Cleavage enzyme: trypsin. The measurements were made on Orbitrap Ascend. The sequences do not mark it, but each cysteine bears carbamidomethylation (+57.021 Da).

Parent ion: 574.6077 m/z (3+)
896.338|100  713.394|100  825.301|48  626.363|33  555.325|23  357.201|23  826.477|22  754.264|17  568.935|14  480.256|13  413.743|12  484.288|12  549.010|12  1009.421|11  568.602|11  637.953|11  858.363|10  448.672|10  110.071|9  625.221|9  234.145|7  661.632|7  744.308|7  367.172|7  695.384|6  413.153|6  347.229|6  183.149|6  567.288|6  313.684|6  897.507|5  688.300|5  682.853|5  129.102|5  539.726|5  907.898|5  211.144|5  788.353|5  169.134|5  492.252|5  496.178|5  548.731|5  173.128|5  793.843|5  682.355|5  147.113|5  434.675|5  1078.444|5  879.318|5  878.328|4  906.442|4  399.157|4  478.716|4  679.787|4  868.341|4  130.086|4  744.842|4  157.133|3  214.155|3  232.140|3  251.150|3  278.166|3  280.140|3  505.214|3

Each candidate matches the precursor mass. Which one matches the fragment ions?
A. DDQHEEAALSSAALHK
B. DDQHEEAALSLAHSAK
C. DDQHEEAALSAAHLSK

Selected: C, DDQHEEAALSAAHLSK. Matches (b and y ions) = 20 for A, 20 for B and 27 for C.

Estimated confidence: 0.99
Peak annotations: 110.071 = imm H, 129.102 = y1-H2O, 130.086 = y1-NH3, 147.113 = y1, 234.145 = y2, 251.150 = HL internal, 278.166 = y5++, 280.140 = AAH internal, 313.684 = y6++, 347.229 = y3, 357.201 = y7++, 367.172 = SAAH internal, 413.153 = b7++, 413.743 = y8++, 448.672 = b8++, 484.288 = y4, 496.178 = b4, 505.214 = b9++, 539.726 = b10-H2O++, 548.731 = b10++, 555.325 = y5, 568.602 = precursor-H2O+++, 568.935 = precursor-NH3+++, 625.221 = b5, 626.363 = y6, 679.787 = b13-NH3++, 682.355 = y13++, 682.853 = y13++ iso1, 688.300 = b13++, 695.384 = y7-H2O, 713.394 = y7, 744.842 = b14++, 754.264 = b6, 788.353 = b15++, 825.301 = b7, 826.477 = y8, 868.341 = a8, 878.328 = b8-H2O, 879.318 = b8-NH3, 896.338 = b8, 897.507 = y9, 1009.421 = b9, 1078.444 = b10-H2O